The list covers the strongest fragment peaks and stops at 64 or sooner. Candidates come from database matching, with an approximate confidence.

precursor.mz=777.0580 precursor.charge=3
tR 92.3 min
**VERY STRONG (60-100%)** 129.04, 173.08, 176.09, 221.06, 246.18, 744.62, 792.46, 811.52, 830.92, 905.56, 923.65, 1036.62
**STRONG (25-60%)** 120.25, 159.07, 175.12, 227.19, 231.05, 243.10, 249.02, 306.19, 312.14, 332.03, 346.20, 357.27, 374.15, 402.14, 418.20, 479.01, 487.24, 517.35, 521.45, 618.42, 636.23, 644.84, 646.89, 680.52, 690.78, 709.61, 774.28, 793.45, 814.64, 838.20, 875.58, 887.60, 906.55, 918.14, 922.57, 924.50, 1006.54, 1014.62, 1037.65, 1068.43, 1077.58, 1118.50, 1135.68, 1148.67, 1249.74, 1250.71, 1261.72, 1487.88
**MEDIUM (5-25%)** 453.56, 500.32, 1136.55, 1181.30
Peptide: FTDDTFDPELAATIGVDFKVK (0.99)
Modified residues: none
Chemical formula: C107H161N23O35
Theoretical neutral mass: 2328.1525 Da
Mass error: -0.2 ppm
Matched intensity: 41%
Backbone bonds with an ion: 14 of 20
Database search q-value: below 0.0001
Organism: Mus musculus
Precursor neutral mass: 2328.152 Da
Residues the ladder does not order: F1-T2, F6-D7, P8-E9, G15-V16, V20-K21
Peak identities: {"imm. F": 120.25, "y1-H2O": 129.04, "a2": 221.06, "y2": 246.18, "b2": 249.02, "b3-H2O": 346.20, "y3": 374.15, "y8++": 453.56, "b4": 479.01, "y4": 521.45, "y5": 636.23, "y14++": 744.62, "y7": 792.46, "y7 iso1": 793.45, "y16++": 875.58, "y8": 905.56, "y8 iso1": 906.55, "y9": 1006.54, "b9": 1068.43, "y10": 1077.58, "y11": 1148.67, "b10": 1181.30, "y12": 1261.72, "y14": 1487.88}

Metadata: Species sampled: Mus musculus. Recorded for this sample: strain: Swiss; material: brain synaptic membrane fraction; time: postnatal day 15. The protease used was trypsin. Spectra were recorded on Orbitrap Fusion using HCD fragmentation. The fragment scans are low resolution (about ±0.5 m/z).